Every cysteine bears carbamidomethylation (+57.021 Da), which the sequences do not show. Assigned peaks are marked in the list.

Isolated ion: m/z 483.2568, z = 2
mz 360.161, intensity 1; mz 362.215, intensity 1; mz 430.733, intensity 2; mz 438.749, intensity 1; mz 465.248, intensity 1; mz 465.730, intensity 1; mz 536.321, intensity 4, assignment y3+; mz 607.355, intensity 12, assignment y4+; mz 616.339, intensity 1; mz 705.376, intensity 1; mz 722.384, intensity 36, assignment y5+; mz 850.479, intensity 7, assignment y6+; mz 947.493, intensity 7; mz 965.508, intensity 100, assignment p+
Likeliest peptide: DKDAK[hydroxyisobutyryl]FR
ID confidence: strong, 90%
Next best: none close
Elemental formula: C42H68N12O14
Calculated mass: 964.4978 Da
Intensity explained: 90%
Cleavages seen: 4 of 6
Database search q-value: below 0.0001
Protein's organism: Mus musculus
Measured neutral mass: 964.499 Da
Order taken from the database: K5-R7

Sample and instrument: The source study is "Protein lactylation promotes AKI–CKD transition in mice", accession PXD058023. The specimen is from Mus musculus. Sample details: material: kidney. Digest: trypsin. The peptides were measured on timsTOF Pro. Note that fragments of known charge are reported as if singly charged.